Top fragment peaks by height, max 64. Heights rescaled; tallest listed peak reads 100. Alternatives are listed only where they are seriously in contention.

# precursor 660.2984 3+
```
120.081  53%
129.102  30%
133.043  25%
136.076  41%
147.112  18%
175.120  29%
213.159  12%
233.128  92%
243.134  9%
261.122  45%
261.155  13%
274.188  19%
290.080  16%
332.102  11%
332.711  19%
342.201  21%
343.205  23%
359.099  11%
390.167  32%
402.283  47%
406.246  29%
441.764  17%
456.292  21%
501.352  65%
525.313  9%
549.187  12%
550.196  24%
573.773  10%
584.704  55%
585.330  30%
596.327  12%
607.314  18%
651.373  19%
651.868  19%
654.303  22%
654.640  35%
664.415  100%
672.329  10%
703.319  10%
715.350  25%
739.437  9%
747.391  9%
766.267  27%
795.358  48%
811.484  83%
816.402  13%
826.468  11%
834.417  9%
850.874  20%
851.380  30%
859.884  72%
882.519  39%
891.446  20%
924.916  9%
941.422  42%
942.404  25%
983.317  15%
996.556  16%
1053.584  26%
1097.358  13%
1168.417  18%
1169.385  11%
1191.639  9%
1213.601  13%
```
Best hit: PYEC[+57.0215]SEC[+57.0215]GNAFYVKVR
Estimated confidence: 0.99
Modified residues: carbamidomethylation on C4 and carbamidomethylation on C7; Explained intensity: 72%; Bonds covered: 14 of 15; Observed mass: 1977.873 Da; Residues whose order the peaks leave open: S5-E6
Explained peaks:
```
120.081  53% <Imm-F>
129.102  30% <n/a>
133.043  25% <Imm-C(cam)>
136.076  41% <Imm-Y>
147.112  18% <n/a>
175.120  29% <y1>
213.159  12% <n/a>
233.128  92% <a2>
243.134  9% <n/a>
261.122  45% <b2>
261.155  13% <n/a>
274.188  19% <y2>
290.080  16% <int. EC[+57.0215]>
332.102  11% <int. C[+57.0215]GN>
332.711  19% <y5²⁺>
342.201  21% <n/a>
343.205  23% <n/a>
359.099  11% <n/a>
390.167  32% <b3>
402.283  47% <y3>
406.246  29% <y6²⁺>
441.764  17% <y7²⁺>
456.292  21% <n/a>
501.352  65% <y4>
525.313  9% <n/a>
549.187  12% <n/a>
550.196  24% <b4>
573.773  10% <n/a>
584.704  55% <n/a>
585.330  30% <n/a>
596.327  12% <n/a>
607.314  18% <y10²⁺>
651.373  19% <n/a>
651.868  19% <n/a>
654.303  22% <prec-H2O³⁺>
654.640  35% <prec-H2O³⁺ M+1>
664.415  100% <y5>
672.329  10% <n/a>
703.319  10% <n/a>
715.350  25% <y12²⁺>
739.437  9% <n/a>
747.391  9% <n/a>
766.267  27% <b6>
795.358  48% <y13²⁺>
811.484  83% <y6>
816.402  13% <n/a>
826.468  11% <n/a>
834.417  9% <n/a>
850.874  20% <y14-H2O²⁺>
851.380  30% <y14-NH3²⁺>
859.884  72% <y14²⁺>
882.519  39% <y7>
891.446  20% <n/a>
924.916  9% <n/a>
941.422  42% <y15²⁺>
942.404  25% <n/a>
983.317  15% <b8>
996.556  16% <y8>
1053.584  26% <y9>
1097.358  13% <b9>
1168.417  18% <b10>
1169.385  11% <n/a>
1191.639  9% <n/a>
1213.601  13% <n/a>
```

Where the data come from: Sample details: run type: standard. MS/MS fragmentation: HCD. Sample: chemically synthesised peptides.